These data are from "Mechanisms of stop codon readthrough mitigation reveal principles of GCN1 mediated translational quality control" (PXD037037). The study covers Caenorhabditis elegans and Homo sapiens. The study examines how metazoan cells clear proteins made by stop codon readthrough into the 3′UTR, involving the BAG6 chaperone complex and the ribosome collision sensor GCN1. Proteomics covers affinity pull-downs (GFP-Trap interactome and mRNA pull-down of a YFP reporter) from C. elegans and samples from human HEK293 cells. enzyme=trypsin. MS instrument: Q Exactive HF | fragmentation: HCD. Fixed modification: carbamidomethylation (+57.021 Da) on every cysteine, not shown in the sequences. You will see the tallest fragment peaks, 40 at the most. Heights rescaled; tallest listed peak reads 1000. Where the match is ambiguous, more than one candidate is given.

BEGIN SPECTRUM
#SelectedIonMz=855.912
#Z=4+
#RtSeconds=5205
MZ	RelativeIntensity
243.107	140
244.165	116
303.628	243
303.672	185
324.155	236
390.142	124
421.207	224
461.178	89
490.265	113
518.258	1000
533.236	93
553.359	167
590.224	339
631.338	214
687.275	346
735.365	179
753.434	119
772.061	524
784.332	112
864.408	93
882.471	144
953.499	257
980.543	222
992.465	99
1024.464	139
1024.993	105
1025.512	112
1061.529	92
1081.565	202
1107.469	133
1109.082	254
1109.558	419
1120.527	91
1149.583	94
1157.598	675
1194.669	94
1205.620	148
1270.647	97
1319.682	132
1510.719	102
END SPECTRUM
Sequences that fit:
1. NQM[+15.9949]AEPPPPEPPAGPSEVEQQLQAEAEHLRK, almost certain
Modified residues: oxidation on M3
Formula: C146H230N42O51S
Theoretical neutral mass: 3419.6416 Da
Intensity explained: 64%
Bonds covered: 15 of 30
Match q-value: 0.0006
Observed mass: 3419.619 Da
Stretches of unproven order: N1-Q2, P9-E10, P12-Q21, A26-E27, H28-K31
Peak annotations:
553.359	y4
753.434	y6
882.471	y7
953.499	y8
1081.565	y9
1194.669	y10
1109.082	y20(2+)
1157.598	y21(2+)
772.061	y21(3+)
1270.647	y23(2+)
243.107	b2
390.142	b3
461.178	b4
590.224	b5
687.275	b6
784.332	b7
1107.469	b10
324.155	EPP internal
421.207	EPPP internal
518.258	PPPPE internal